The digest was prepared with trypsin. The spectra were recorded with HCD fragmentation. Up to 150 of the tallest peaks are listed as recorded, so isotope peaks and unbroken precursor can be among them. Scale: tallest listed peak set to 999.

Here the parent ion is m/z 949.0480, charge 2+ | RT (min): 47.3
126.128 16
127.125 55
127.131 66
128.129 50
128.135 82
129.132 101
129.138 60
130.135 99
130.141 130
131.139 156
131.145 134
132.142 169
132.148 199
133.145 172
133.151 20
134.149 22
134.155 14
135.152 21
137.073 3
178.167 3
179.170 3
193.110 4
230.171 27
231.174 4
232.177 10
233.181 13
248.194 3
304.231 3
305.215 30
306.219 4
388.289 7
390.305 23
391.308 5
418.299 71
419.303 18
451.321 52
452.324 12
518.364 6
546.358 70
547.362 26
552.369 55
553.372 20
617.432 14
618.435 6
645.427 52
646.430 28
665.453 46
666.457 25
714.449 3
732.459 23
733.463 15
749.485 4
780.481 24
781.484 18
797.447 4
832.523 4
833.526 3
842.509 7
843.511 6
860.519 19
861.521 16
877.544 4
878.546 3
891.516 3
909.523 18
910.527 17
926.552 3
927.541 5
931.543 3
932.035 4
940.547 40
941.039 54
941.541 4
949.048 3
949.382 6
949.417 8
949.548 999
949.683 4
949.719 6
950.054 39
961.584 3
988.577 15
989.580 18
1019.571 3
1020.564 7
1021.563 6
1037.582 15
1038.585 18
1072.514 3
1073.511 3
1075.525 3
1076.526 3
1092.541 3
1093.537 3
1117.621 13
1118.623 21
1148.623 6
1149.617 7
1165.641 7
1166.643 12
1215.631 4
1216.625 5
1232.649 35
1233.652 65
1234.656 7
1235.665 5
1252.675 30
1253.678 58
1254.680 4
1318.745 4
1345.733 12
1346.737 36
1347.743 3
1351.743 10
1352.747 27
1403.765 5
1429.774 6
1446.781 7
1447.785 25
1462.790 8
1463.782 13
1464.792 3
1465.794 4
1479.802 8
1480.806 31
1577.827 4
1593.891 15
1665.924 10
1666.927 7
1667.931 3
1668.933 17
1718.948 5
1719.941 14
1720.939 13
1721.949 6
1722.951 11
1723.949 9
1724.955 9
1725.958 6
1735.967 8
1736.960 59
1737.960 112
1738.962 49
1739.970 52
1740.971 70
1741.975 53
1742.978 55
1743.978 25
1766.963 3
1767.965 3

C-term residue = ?
Lysine, symbol K.

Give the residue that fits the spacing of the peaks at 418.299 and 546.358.
gap=128.059; residue=glutamine (Q); residue mass=128.059

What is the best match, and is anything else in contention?
[TMTpro]-LQVSQQEDITK[TMTpro]
How sure: 99%

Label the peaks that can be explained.
reporter ion 126.128
reporter ion 127.125
reporter ion 127.131
reporter ion 128.129
reporter ion 128.135
reporter ion 129.132
reporter ion 129.138
reporter ion 130.135
reporter ion 130.141
reporter ion 131.139
reporter ion 131.145
reporter ion 132.142
reporter ion 132.148
reporter ion 133.145
reporter ion 133.151
reporter ion 134.149
reporter ion 134.155
reporter ion 135.152
cleaved tag 305.215
cleaved tag+i 306.219
a(1) 390.305
a(1)+i 391.308
b(1) 418.299
b(1)+i 419.303
y(1) 451.321
y(1)+i 452.324
a(2) 518.364
b(2) 546.358
b(2)+i 547.362
y(2) 552.369
y(2)+i 553.372
a(3) 617.432
a(3)+i 618.435
b(3) 645.427
b(3)+i 646.430
y(3) 665.453
y(3)+i 666.457
b(4)-H2O 714.449
b(4) 732.459
b(4)+i 733.463
y(4) 780.481
y(4)+i 781.484
a(5) 832.523
a(5)+i 833.526
b(5)-H2O 842.509
b(5)-H2O+i 843.511
b(5) 860.519
b(5)+i 861.521
y(5)-H2O 891.516
y(5) 909.523
y(5)+i 910.527
parent²⁺ 949.048
b(6) 988.577
b(6)+i 989.580
y(6)-H2O 1019.571
y(6)-NH3 1020.564
y(6)-NH3+i 1021.563
y(6) 1037.582
y(6)+i 1038.585
b(7) 1117.621
y(7)-NH3 1148.623
y(7)-NH3+i 1149.617
y(7) 1165.641
b(8)-NH3 1215.631
b(8)-NH3+i 1216.625
b(8) 1232.649
y(8) 1252.675
b(9) 1345.733
y(9) 1351.743
b(10) 1446.781
y(10) 1479.802

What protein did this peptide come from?
Inositol monophosphatase 1 (Impa1, O55023), residues 146 to 156.

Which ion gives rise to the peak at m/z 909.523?
The signal at m/z 909.523 corresponds to y(5), namely the last 5 residues (EDITK), charge 1+.

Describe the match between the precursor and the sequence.
+0.1 ppm, based on a calculated m/z of 949.0479.